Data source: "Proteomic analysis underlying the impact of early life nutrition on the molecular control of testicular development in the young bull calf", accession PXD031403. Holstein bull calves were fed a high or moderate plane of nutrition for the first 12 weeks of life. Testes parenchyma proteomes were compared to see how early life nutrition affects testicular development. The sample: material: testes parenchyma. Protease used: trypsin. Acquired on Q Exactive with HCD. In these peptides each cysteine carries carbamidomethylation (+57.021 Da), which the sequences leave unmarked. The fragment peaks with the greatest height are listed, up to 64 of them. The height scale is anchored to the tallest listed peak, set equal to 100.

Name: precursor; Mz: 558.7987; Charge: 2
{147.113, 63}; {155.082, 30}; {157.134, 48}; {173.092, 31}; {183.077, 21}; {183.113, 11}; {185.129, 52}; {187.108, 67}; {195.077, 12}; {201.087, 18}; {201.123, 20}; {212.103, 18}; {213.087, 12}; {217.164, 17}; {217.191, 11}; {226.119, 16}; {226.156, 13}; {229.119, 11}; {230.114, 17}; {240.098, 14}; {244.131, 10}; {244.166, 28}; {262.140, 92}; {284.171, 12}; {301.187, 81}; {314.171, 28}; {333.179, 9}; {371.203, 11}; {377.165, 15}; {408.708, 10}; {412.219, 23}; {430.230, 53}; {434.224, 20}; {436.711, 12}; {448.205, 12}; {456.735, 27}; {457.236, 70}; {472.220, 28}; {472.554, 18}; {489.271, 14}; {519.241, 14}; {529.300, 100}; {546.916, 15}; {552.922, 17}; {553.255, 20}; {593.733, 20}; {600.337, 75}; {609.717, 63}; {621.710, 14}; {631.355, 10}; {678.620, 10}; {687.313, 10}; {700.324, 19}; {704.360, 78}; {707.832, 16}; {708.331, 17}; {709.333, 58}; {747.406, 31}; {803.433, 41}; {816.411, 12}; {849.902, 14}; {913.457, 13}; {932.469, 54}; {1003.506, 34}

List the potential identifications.
LAEVSQNIDK (secure, 99%)

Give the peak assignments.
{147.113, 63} y_1; {155.082, 30} unknown; {157.134, 48} a_2; {173.092, 31} unknown; {183.077, 21} unknown; {183.113, 11} unknown; {185.129, 52} b_2; {187.108, 67} unknown; {195.077, 12} unknown; {201.087, 18} unknown; {201.123, 20} unknown; {212.103, 18} unknown; {213.087, 12} unknown; {217.164, 17} unknown; {217.191, 11} unknown; {226.119, 16} unknown; {226.156, 13} unknown; {229.119, 11} unknown; {230.114, 17} unknown; {240.098, 14} unknown; {244.131, 10} y_2-H2O; {244.166, 28} unknown; {262.140, 92} y_2; {284.171, 12} unknown; {301.187, 81} unknown; {314.171, 28} b_3; {333.179, 9} unknown; {371.203, 11} unknown; {377.165, 15} unknown; {408.708, 10} unknown; {412.219, 23} unknown; {430.230, 53} unknown; {434.224, 20} unknown; {436.711, 12} unknown; {448.205, 12} unknown; {456.735, 27} unknown; {457.236, 70} unknown; {472.220, 28} unknown; {472.554, 18} unknown; {489.271, 14} y_4; {519.241, 14} unknown; {529.300, 100} unknown; {546.916, 15} unknown; {552.922, 17} unknown; {553.255, 20} unknown; {593.733, 20} unknown; {600.337, 75} unknown; {609.717, 63} unknown; {621.710, 14} unknown; {631.355, 10} unknown; {678.620, 10} unknown; {687.313, 10} unknown; {700.324, 19} unknown; {704.360, 78} y_6; {707.832, 16} unknown; {708.331, 17} unknown; {709.333, 58} unknown; {747.406, 31} unknown; {803.433, 41} y_7; {816.411, 12} unknown; {849.902, 14} unknown; {913.457, 13} unknown; {932.469, 54} y_8; {1003.506, 34} y_9

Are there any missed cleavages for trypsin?
None present.